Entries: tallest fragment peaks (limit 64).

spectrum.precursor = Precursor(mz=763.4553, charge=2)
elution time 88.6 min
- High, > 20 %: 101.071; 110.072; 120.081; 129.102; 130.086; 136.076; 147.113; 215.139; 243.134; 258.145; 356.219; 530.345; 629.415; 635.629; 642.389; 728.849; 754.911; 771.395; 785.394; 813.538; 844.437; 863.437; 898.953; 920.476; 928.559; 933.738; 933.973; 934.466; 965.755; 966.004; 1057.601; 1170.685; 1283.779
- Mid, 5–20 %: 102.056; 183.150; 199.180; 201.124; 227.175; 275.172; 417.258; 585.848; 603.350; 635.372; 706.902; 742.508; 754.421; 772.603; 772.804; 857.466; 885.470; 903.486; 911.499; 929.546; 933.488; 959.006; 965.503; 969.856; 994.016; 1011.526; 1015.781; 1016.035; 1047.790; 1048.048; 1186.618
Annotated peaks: y1 (147.113), y3 (417.258), y4 (530.345), y5 (629.415), y7 (813.538), y8 (928.559), y9 (1057.601), y10 (1170.685), y10^2+ (585.848), y11 (1283.779), y11^2+ (642.389), y12^2+ (706.902), b2 (243.134), b3 (356.219), y1-H2O (129.102), y1-NH3 (130.086), a2 (215.139), imm. E (102.056)
Plausible peptides:
1. IELLEDALVLRNK, very strong
Modifications: none | Calculated monoisotopic mass: 1524.8875 Da | Precursor error: +5.6 ppm | Share of listed intensity explained: 39% | Cleavages seen: 10 of 12 | Protein: Synaptosomal-associated protein 47 (Snap47, Q8R570) | Protein positions: 301-313 | Observed mass: 1524.896 Da | Residues whose order the peaks leave open: A7-L8, R11-N12

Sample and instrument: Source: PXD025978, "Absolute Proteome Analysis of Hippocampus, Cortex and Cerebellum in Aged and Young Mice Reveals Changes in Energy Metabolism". Source species: Mus musculus. The sample: strain: C57BL/10J; extract: SDS lysate, MED FASP LysC and trypsin digest. Digest: trypsin. Acquired on Q Exactive HF with HCD.